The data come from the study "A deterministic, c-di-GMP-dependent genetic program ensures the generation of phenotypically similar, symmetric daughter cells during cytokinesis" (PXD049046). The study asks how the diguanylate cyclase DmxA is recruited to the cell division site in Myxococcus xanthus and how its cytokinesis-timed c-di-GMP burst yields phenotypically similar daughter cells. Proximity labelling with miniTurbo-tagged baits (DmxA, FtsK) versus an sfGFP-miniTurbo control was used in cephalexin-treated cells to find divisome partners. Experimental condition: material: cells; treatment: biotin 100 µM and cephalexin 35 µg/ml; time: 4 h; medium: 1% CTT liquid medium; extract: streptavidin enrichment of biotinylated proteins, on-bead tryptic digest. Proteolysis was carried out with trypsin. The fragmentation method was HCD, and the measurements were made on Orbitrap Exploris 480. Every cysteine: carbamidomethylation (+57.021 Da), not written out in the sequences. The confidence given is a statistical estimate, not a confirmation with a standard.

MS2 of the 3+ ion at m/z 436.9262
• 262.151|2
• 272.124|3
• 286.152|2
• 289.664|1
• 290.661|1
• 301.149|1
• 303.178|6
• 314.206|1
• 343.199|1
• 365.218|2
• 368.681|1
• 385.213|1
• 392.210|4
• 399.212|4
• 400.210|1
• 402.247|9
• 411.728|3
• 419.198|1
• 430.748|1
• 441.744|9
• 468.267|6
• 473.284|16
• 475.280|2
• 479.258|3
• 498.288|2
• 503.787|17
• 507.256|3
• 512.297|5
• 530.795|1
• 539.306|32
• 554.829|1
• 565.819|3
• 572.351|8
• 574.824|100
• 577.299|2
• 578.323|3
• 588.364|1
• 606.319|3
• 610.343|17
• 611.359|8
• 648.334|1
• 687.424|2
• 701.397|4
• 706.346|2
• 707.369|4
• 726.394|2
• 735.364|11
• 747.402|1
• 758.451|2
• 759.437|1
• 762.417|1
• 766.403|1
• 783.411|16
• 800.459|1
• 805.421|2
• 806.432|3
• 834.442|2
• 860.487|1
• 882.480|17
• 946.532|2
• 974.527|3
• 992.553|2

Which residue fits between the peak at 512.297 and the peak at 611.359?
Between the peaks lies a gap of 99.062, matching valine (V), for which the residue mass is 99.068.

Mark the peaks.
262.151	y2 +SR
399.212	y3 +H
512.297	y4 +L
611.359	y5 +V
726.394	y6 +D
783.411	y7 +G
392.210	y7^2
882.480	y8 +V
441.744	y8^2
498.288	y9^2 +I
554.829	y10^2 +L
314.206	b3 +TVL

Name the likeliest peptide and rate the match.
TVLIVGDVLHSR (firm)

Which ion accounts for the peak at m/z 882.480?
Ion: y8. m/z: 882.480. Corresponds to the last 8 residues (VGDVLHSR), charge 1+.